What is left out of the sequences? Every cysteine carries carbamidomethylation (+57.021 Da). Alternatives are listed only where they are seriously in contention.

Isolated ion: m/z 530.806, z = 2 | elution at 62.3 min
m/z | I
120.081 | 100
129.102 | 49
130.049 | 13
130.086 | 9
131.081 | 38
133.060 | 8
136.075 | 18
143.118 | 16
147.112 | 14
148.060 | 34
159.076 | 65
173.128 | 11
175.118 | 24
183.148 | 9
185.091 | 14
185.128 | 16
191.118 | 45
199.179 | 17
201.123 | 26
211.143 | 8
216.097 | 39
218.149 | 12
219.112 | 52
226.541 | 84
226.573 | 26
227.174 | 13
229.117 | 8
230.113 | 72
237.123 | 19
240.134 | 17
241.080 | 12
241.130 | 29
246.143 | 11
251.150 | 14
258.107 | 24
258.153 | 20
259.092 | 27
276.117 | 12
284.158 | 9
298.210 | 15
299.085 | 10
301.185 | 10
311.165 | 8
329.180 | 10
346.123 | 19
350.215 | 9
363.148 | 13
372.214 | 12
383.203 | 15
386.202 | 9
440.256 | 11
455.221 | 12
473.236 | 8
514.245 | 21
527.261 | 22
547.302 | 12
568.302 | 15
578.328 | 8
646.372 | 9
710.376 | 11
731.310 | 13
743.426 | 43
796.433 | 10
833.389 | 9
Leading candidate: AFVPVSLEAK
P(correct): 99%
PTMs: none
Elemental formula: C50H81N11O14
Monoisotopic mass: 1059.5964 Da
Bonds covered: 6 of 9
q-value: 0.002
Protein match: Copper amine oxidase N-terminal domain-containing protein (CBS1_02210, A0ABX5QQH7)
Taxon: Fervidobacterium changbaicum
Order not fixed by the main ion series: A1-F2, S6-E8
Matched peaks: 120.081 -> imm(F), 129.102 -> y1-H2O, 130.086 -> y1-NH3, 147.112 -> y1, 191.118 -> a2, 201.123 -> y2-NH3, 218.149 -> y2, 219.112 -> b2, 284.158 -> int(PVS), 329.180 -> y3-H2O, 372.214 -> y7++, 547.302 -> y5, 646.372 -> y6, 743.426 -> y7

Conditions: This one is from Fervidobacterium changbaicum. Sample conditions: strain: CBS-1; genome: CP026721. Digestion enzyme: trypsin. Instrument for these spectra: Orbitrap Exploris 480.